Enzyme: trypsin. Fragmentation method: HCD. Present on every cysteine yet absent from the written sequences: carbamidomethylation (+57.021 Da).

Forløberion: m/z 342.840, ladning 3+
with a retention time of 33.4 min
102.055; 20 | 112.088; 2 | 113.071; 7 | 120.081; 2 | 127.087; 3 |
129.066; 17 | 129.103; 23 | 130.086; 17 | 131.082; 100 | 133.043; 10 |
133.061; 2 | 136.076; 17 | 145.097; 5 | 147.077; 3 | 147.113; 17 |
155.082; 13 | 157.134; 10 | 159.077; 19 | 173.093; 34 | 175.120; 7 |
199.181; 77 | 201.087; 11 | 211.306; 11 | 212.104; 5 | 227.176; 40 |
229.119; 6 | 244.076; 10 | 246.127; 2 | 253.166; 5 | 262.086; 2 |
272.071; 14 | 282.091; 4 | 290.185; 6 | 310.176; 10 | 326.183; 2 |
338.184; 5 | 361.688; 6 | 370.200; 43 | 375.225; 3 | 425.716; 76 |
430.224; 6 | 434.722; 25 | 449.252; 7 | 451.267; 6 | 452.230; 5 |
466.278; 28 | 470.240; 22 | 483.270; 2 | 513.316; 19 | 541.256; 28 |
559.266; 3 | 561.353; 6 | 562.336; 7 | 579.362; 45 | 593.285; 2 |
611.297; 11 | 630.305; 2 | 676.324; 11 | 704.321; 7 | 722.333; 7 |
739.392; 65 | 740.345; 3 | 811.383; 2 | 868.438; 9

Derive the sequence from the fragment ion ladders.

The neutral mass is 1025.498 Da for the 3+ precursor at m/z 342.840.

The y ions, taken from the C-terminus, build up from water plus a proton (19.018):
y1 147.113: +128.095 = K
y2 310.176: +163.063 = Y
y3 466.278: +156.102 = R
y4 579.362: +113.084 = L/I
y5 739.392: +160.030 = C(+57.02)
y6 868.438: +129.046 = a gap consistent with E
Gap from the last y ion to MH+: 158.07 = a gap (could be A + S, or G + T, in either order)

Together the steps give <158.07><129.046>CLRYK, with each open stretch written as its mass. Any L could be I.

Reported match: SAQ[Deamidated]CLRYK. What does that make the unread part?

- SA: calculated 158.069, observed 158.07
- Q[Deamidated]: calculated 129.043, observed 129.046
The peptide's calculated mass is 1025.496 Da.

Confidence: very strong
Assignments: immonium R-NH3 112.088, y1-H2O 129.103, y1-NH3 130.086, a2 131.082, immonium C(cam) 133.043, immonium Y 136.076, y2-NH3 2+ 147.077, y1 147.113, b2 159.077, int AQ[Deamidated]-CO 173.093, int AQ[Deamidated] 201.087, y4 2+ 290.185, y2 310.176, y5-NH3 2+ 361.688, y5 2+ 370.200, int CLR 430.224, y6 2+ 434.722, y3-NH3 449.252, y3 466.278, y7 2+ 470.240, int Q[Deamidated]CLR 559.266, y4-H2O 561.353, y4-NH3 562.336, y4 579.362, int CLRY 593.285, y5 739.392, y6 868.438